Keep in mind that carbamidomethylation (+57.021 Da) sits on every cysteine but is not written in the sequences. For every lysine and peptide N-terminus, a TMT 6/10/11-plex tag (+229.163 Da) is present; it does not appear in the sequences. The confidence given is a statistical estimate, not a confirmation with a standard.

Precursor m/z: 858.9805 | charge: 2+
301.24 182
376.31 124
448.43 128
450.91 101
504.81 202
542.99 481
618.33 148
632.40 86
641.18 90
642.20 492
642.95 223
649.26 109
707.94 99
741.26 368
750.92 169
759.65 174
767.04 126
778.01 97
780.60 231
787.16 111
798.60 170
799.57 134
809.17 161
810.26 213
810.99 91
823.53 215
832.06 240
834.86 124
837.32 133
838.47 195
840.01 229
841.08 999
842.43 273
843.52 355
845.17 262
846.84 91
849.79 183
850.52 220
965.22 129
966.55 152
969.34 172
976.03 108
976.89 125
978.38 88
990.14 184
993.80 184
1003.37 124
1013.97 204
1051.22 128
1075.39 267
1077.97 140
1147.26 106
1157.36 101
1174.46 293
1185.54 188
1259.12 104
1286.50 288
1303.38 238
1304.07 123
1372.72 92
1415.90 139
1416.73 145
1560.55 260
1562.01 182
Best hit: ALEVVNNNEEK
How sure: very strong
Runners-up: -
Mods: only the fixed ones
Formula: C68[13C]8H127N17[15N]2O25
Precursor error: +0.3 ppm
Share of listed intensity explained: 24%
Bond coverage: 5 of 10
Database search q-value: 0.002
Protein match: Secernin-3 (SCRN3, Q0VDG4)
Location: 356-366
Organism: Homo sapiens
Order taken from the database: A1-L2, N8-K11
Matched peaks:
1075.39: y7
1174.46: y8
1303.38: y9
542.99: b3
642.20: b4
741.26: b5
969.34: b7
1286.50: y9-NH3
837.32: b6-H2O
849.79: p-H2O++

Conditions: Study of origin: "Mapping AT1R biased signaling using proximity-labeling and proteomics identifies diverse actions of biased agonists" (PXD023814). Organism of origin: Homo sapiens. Sample details: material: cells (streptavidin-enriched proximity-labeled proteins); genotype: doxycycline-inducible AT1R-APEX overexpression; extract: biotin-streptavidin enrichment; method: TMT multiplexed labeling, Orbitrap. The enzyme used for digestion was trypsin. The fragments were produced by CID. Low-resolution MS/MS; allow 0.5 m/z on fragment masses.